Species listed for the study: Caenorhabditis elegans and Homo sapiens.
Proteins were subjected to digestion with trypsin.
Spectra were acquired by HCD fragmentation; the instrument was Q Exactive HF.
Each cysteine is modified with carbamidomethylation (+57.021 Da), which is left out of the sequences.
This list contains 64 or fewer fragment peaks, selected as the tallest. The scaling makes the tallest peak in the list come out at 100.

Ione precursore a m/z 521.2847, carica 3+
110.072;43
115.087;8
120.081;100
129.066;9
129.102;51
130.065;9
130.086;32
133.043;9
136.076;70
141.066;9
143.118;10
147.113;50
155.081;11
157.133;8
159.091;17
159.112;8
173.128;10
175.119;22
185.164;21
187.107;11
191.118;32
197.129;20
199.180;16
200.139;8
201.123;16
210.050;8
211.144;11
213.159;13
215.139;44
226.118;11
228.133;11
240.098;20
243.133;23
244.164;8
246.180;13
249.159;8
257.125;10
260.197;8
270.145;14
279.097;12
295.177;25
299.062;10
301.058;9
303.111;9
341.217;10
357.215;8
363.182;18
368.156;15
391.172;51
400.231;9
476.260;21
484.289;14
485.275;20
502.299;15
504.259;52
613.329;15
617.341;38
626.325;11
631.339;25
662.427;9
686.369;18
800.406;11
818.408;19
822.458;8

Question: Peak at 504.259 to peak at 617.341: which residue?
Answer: The difference is 113.082, which corresponds to leucine or isoleucine (L/I), residue mass 113.084.

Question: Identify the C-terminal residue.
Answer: Residue: lysine (K).

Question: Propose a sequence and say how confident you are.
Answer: (pyro)-QAAHIISNLEQQVK 99%

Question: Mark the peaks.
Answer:
m/z 147.113: y1
m/z 246.180: y2
m/z 502.299: y4
m/z 631.339: y5
m/z 391.172: b4
m/z 504.259: b5
m/z 617.341: b6
m/z 818.408: b8
m/z 129.102: y1-H2O
m/z 130.086: y1-NH3
m/z 357.215: y3-NH3
m/z 484.289: y4-H2O
m/z 485.275: y4-NH3
m/z 613.329: y5-H2O
m/z 686.369: b7-H2O
m/z 800.406: b8-H2O
m/z 155.081: a2
m/z 226.118: a3
m/z 476.260: a5
m/z 110.072: imm. H

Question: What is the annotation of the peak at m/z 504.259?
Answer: The peak at m/z 504.259 belongs to b5, i.e. the first 5 residues (QAAHI), charge 1+.

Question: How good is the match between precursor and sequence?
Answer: Calculation gives m/z 521.2826, hence an error of +4.0 ppm.

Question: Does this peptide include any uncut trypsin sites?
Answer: Missed sites: 0.